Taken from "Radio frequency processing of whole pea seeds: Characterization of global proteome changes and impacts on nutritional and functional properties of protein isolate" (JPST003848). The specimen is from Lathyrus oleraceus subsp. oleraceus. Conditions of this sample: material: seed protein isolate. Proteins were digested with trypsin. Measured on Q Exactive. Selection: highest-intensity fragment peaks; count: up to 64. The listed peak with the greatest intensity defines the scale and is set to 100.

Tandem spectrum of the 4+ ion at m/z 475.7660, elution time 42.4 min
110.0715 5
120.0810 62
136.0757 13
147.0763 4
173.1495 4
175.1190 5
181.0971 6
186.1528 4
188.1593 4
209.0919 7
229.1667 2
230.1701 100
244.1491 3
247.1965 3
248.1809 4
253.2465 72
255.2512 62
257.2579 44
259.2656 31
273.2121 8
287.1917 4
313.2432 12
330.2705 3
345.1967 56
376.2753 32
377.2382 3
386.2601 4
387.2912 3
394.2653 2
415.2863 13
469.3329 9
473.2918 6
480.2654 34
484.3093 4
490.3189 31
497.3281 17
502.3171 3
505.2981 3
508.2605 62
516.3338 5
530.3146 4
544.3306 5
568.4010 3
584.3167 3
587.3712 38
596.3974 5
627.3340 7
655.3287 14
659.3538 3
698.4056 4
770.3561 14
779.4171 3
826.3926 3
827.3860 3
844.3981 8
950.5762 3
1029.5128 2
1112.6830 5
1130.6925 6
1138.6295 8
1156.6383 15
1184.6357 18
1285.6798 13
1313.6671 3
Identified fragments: y1+ +K[TMT6plex] (376.2753) | y2+ +N (490.3189) | y3+ +P (587.3712) | y6+ +GK[TMT6plex]E (1130.6925) | b1+ +[TMT6plex]-D (345.1967) | b2+ +Y (508.2605) | b3+ +F (655.3287) | b4+ +D (770.3561) | b6+ +GK[TMT6plex] (1184.6357) | b7+ +E (1313.6671) | y2-NH3+ (473.2918) | y4-H2O+ (698.4056) | y6-H2O+ (1112.6830) | a2+ (480.2654) | a3+ (627.3340) | a6+ (1156.6383) | a7+ (1285.6798) | int GK[TMT6plex]-CO (387.2912) | int GK[TMT6plex] (415.2863) | int DGK[TMT6plex] (530.3146) | int GK[TMT6plex]E (544.3306) | int DGK[TMT6plex]E (659.3538) | Imm-F (120.0810) | Imm-Y (136.0757) | tag ion (230.1701)
ID: [TMT6plex]-DYFDGK[TMT6plex]EPNK[TMT6plex]
Match probability: 0.99
Theoretical neutral mass: 1899.0347 Da
Backbone bonds with an ion: 8 of 9
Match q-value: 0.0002
Protein: Luminal-binding protein 4 (KIW84_070677, A0A9D4ZUW7)
Location: 443-452
Protein's organism: Pisum sativum
Neutral mass: 1899.035 Da
Stretches of unproven order: G5-K6